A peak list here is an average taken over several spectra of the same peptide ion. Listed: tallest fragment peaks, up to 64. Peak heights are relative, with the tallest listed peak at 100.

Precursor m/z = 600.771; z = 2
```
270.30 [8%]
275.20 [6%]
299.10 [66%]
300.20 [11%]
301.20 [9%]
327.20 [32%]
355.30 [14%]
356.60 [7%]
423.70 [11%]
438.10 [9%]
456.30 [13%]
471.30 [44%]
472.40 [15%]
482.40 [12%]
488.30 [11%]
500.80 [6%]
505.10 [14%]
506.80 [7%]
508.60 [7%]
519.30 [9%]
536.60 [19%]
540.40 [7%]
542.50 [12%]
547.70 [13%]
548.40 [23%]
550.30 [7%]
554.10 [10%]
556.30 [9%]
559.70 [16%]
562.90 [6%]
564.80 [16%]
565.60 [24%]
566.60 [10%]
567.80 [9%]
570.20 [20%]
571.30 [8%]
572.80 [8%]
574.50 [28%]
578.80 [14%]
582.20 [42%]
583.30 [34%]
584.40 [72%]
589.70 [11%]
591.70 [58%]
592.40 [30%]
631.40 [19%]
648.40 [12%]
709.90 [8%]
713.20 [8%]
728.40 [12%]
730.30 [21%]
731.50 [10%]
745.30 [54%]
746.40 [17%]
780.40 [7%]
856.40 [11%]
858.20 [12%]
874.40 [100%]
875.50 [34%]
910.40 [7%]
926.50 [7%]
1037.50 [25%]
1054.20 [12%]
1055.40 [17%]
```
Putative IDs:
1. YYENC(+57.02)PVQK | 0.99
Modifications: carbamidomethylation on C5
Elemental formula: C53H77N13O17S
Monoisotopic mass: 1199.5281 Da
Share of listed intensity explained: 48%
Protein match: Lanosterol synthase erg7 (erg7, Q10231)
Protein positions: 597-605
Protein's organism: Schizosaccharomyces pombe
Stretches of unproven order: P6-V7, Q8-K9
Assignments: y2 at 275.20; y4 at 471.30; y5 at 631.40; y6 at 745.30; y7 at 874.40; y8 at 1037.50; y8^2 at 519.30; b2 at 327.20; b3 at 456.30; b4 at 570.20; b5 at 730.30; b7 at 926.50; y6-NH3 at 728.40; y7-H2O at 856.40; b5-NH3 at 713.20; a2 at 299.10; precursor-H2O^2 at 591.70; y4 iso1 at 472.40; b4 iso1 at 571.30; y6 iso1 at 746.40; y7 iso1 at 875.50

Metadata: The sample was taken from Schizosaccharomyces pombe. The method of fragmentation was CID. Fragment masses are of low resolution, good to about 0.5 m/z.